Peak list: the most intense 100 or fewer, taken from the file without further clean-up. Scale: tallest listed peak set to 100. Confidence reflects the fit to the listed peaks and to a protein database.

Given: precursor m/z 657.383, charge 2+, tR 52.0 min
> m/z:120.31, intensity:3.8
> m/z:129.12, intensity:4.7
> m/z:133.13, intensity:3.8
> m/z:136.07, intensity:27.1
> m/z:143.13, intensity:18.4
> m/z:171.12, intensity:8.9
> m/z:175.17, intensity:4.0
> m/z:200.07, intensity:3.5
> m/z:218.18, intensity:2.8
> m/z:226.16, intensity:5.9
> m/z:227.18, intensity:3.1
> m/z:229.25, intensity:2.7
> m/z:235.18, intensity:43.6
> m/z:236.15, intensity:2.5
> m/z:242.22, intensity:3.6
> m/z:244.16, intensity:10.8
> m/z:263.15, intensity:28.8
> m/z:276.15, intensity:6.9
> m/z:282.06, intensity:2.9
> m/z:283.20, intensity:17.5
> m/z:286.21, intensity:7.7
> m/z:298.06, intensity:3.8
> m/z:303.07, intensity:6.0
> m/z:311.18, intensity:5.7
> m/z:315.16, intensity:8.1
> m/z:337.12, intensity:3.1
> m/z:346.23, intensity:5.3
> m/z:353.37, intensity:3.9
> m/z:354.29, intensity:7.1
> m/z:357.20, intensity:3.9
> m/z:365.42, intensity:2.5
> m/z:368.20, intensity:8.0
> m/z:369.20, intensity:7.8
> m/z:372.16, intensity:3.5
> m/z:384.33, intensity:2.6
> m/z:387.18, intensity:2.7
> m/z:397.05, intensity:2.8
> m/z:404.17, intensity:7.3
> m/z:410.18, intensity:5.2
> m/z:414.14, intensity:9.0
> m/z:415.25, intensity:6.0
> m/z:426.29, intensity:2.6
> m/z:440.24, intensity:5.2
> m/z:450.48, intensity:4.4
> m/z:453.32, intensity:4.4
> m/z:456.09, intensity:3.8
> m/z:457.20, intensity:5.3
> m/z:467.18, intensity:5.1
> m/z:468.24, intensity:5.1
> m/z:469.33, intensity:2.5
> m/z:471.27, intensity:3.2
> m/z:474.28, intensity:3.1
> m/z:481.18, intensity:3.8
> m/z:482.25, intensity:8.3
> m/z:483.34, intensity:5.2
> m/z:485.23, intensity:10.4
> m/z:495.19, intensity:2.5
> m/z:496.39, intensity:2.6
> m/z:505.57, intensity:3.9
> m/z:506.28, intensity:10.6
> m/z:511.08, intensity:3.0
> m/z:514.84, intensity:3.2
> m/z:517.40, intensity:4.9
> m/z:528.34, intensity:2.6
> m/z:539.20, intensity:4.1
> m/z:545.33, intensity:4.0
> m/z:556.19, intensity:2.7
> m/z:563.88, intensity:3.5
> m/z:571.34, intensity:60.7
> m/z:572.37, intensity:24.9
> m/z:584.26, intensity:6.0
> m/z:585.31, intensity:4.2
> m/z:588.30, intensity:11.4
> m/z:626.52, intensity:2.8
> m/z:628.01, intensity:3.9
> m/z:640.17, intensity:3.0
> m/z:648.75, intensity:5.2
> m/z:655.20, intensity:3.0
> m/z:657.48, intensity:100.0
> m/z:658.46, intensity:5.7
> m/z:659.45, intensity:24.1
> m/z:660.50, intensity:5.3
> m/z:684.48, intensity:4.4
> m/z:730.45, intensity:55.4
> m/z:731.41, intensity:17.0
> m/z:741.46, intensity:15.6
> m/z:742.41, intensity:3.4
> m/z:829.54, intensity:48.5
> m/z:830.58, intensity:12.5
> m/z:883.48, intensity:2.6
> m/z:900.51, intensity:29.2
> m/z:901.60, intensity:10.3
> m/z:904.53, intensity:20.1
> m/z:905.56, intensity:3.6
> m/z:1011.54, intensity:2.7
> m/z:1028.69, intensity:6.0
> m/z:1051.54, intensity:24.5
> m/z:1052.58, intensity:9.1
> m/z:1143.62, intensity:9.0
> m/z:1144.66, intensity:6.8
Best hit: GIDQAVAAALKTR 0.99
Explained intensity: 44%
Observed mass: 1312.751 Da
Residues whose order the peaks leave open: G1-I2
Labelled peaks:
- 175.17: y1
- 276.15: y2
- 404.17: y3
- 517.40: y4
- 588.30: y5
- 659.45: y6
- 730.45: y7
- 829.54: y8
- 900.51: y9
- 1028.69: y10
- 514.84: y10^2
- 1143.62: y11
- 171.12: b2
- 286.21: b3
- 414.14: b4
- 485.23: b5
- 584.26: b6
- 655.20: b7
- 387.18: y3-NH3
- 571.34: y5-NH3
- 883.48: y9-NH3
- 1011.54: y10-NH3
- 467.18: b5-H2O
- 468.24: b5-NH3
- 143.13: a2
- 457.20: a5
- 572.37: y5-NH3 13C
- 660.50: y6 13C
- 731.41: y7 13C
- 830.58: y8 13C
- 901.60: y9 13C
- 1144.66: y11 13C

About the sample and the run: Sample: Sus scrofa domesticus. Sample conditions: strain: Duroc; material: seminal plasma extracellular vesicles; method: nano-LC C18, Orbitrap Fusion Lumos, positive mode, data-dependent acquisition. Digestion was done with trypsin. Fragmented using HCD. Fragment tolerance: 0.5 m/z.